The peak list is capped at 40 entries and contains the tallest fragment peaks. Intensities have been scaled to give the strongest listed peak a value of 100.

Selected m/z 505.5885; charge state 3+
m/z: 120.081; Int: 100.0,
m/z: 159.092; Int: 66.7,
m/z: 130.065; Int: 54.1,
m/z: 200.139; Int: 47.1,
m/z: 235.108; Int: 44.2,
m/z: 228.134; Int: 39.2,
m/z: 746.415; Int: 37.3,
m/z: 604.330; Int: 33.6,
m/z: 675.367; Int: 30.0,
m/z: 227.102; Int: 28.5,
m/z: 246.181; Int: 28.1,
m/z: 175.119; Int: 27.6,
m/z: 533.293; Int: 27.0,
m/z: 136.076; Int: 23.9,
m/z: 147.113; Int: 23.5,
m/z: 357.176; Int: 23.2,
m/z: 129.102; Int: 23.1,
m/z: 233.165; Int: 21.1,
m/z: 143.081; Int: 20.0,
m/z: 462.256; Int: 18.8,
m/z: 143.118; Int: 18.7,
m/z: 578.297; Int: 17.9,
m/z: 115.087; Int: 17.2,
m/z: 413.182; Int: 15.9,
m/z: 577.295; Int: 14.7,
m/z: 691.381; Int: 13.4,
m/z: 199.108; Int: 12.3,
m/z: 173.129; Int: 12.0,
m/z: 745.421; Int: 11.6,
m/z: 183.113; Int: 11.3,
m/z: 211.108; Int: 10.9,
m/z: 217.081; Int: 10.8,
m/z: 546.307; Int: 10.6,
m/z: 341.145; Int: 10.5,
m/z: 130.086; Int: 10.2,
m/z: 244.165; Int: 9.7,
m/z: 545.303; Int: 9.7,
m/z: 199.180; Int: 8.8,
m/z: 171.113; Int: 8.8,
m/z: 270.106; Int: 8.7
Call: NLEPEWAAAASEVK, 0.99
Elemental formula: C67H103N17O23; Calculated monoisotopic mass: 1513.7413 Da; Share of listed intensity explained: 51%; Bond coverage: 8 of 13; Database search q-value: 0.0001; From protein: Protein disulfide-isomerase A6 (PDIA6, Q15084); Protein positions: 195-208; Taxon: Homo sapiens; Observed mass: 1513.744 Da
Fragment ions:
- AA-CO internal, 115.087
- y1-H2O+, 129.102
- y1-NH3+, 130.086
- AA internal, 143.081
- y1+, 147.113
- Imm-W, 159.092
- EP-CO internal, 199.108
- a2+, 200.139
- b2-NH3+, 211.108
- SE internal, 217.081
- EP internal, 227.102
- b2+, 228.134
- y2+, 246.181
- b3+, 357.176
- PEW internal, 413.182
- y4+, 462.256
- y5+, 533.293
- y6+, 604.330
- y7+, 675.367

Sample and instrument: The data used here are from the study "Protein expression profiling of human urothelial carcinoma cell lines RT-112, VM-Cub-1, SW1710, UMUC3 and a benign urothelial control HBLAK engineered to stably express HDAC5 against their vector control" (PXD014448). The analysed material came from Homo sapiens. Conditions of this sample: strain: HBLAK; material: cultured cells; genotype: empty vector control; health: benign urothelial; medium: CnT-Prime epithelial culture medium. Cleaved with trypsin. Mass spectrometer: Q Exactive. Fragmentation method: HCD.